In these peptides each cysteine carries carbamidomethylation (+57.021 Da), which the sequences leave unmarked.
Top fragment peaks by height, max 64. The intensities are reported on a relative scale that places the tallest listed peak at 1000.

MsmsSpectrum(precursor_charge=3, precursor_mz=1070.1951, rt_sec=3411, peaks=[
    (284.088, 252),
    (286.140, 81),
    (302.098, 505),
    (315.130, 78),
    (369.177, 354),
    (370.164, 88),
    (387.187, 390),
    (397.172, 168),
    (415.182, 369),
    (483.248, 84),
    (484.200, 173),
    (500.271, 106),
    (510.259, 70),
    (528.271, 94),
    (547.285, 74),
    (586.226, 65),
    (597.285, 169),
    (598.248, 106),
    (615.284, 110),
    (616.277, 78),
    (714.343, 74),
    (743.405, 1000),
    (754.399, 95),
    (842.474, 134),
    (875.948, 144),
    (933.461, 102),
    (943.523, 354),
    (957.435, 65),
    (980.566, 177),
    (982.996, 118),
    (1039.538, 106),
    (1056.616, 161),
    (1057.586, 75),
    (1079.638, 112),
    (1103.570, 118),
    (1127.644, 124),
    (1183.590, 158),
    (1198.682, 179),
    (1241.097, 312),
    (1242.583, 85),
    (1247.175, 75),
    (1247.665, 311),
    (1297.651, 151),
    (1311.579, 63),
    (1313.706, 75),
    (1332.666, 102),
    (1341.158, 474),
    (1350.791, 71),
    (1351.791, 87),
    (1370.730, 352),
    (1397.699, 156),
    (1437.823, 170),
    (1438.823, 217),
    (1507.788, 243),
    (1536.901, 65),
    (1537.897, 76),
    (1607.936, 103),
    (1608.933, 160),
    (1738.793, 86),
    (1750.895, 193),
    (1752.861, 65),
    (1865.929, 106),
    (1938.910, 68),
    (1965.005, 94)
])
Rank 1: EGDIISIDCGAIVDGWHGDAAITVPVGEVSR
Confidence: 0.99
Modifications: only the fixed ones | Chemical formula: C138H218N38O48S | Error: +4.0 ppm | Matched intensity: 68% | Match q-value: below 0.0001 | Protein: Methionine aminopeptidase (map, Q0RRP9) | Protein positions: 95-125 | Organism: Frankia alni | Residues the ladder does not order: E1-D3, G10-A11, G15-W16, P25-V26, G27-R31
Interpreted peaks:
743.41	y7+
302.10	b3+
1341.16	y26++
387.19	a4+
415.18	b4+
943.52	y9+
1370.73	y14+
1241.10	y24++
284.09	b3-H2O+
1507.79	y15+
1750.90	y17+
1198.68	y12+
597.29	b6-H2O+
397.17	b4-H2O+
1056.62	y10+
1183.59	y23++
1397.70	y27++
1297.65	y25++
875.95	y17++
842.47	y8+
1127.64	y11+
983.00	y19++
1103.57	y22++
500.27	a5+
1039.54	y20++
1865.93	y18+
933.46	y18++
754.40	y15++
528.27	b5+
1965.01	y19+
286.14	int. GDI
315.13	int. GDAA
1313.71	y13+
547.29	y5+
510.26	b5-H2O+

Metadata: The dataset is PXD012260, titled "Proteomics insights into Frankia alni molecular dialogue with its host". Taxonomy: Frankia alni ACN14a. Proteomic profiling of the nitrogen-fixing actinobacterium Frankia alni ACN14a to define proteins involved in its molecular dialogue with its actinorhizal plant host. Sample conditions: strain: ACN14a. The digesting enzyme was trypsin. Instrument for these spectra: Q Exactive.